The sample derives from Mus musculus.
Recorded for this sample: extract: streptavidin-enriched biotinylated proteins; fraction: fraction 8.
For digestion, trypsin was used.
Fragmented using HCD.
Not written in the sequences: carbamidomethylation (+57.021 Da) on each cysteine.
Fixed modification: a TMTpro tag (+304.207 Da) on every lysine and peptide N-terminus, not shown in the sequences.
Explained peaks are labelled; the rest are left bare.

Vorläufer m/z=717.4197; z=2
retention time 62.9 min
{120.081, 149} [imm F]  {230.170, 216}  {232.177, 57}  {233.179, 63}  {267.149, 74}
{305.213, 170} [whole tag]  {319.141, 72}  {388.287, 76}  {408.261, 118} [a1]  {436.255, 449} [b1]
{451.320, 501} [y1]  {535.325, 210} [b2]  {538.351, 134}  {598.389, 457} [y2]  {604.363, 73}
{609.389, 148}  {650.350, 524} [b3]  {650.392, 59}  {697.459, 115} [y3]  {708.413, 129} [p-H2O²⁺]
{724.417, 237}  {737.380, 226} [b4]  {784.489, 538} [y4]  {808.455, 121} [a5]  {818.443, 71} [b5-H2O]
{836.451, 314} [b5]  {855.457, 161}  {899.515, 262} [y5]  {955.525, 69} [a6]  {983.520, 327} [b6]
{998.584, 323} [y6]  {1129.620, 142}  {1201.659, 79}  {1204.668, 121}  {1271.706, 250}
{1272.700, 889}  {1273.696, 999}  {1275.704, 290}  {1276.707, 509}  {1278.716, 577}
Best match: MVDSVFK
P(correct): 99%
Competing matches: n/a
PTMs: only the fixed ones; Formula: C53[13C]14H110N10[15N]4O17S; Calculated monoisotopic mass: 1432.8245 Da; Bond coverage: 6 of 6; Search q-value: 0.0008; Protein match: RAS guanyl-releasing protein 1 (Rasgrp1, Q9Z1S3); Precursor neutral mass: 1432.825 Da; Order not shown by the fragments: none